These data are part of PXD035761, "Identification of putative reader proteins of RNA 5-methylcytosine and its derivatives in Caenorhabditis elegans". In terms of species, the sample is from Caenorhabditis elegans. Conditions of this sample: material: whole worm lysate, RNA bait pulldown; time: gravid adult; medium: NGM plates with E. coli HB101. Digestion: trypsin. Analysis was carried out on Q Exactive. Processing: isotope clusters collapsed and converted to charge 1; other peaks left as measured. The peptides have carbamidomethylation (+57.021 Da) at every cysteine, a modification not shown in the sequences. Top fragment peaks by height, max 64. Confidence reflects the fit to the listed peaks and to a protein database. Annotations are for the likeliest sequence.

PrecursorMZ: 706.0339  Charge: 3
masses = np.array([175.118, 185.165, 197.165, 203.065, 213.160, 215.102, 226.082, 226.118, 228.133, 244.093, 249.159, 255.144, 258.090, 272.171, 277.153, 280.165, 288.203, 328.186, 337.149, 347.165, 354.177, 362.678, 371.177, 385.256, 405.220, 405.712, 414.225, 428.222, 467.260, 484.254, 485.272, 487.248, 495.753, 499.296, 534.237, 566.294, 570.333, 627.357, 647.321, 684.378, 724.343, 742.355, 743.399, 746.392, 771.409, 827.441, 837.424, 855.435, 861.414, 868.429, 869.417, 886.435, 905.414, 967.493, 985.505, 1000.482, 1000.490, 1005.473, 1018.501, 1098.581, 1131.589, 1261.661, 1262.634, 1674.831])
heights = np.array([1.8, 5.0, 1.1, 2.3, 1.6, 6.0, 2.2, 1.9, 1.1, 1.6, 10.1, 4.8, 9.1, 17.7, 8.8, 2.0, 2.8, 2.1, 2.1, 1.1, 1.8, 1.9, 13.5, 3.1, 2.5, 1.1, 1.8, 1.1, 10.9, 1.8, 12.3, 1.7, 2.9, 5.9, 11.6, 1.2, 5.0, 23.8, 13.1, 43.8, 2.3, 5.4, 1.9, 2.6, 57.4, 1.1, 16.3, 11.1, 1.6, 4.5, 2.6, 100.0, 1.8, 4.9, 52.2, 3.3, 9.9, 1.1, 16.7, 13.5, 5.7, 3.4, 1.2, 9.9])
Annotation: y1 175.118 | y2 272.171 | y3 385.256 | y4 499.296 | y5 570.333 | y6 627.357 | y7 684.378 | y8 771.409 | y9 886.435 | y10 985.505 | y11 1098.581 | y12 1261.661 | b2 244.093 | b4 485.272 | b6 742.355 | b7 855.435 | b7^2 428.222 | b8 1018.501 | b9 1131.589 | b9^2 566.294 | y2-17 255.144 | y9-18 868.429 | y9-17 869.417 | y10-18 967.493 | y10-18^2 484.254 | b2-18 226.082 | b3-18 354.177 | b4-18 467.260 | b6-18 724.343 | b6-18^2 362.678 | b7-18 837.424 | b8-18 1000.490 | a7 827.441 | internal LV-28 185.165 | internal DS 203.065 | internal LV 213.160 | internal VD 215.102 | internal NL 228.133 | internal IY-28 249.159 | internal PC 258.090 | internal IY 277.153 | internal LVD 328.186 | internal LPC 371.177 | internal PCIY 534.237 | internal PCIYL 647.321 | internal PCIYLV 746.392
Match: ENKLPCIYLVDSGGANLPR
Certainty: confident
Modifications: only the fixed ones
Taxon: Caenorhabditis elegans
Order not shown by the fragments: E1-N2, K3-L4, P5-C6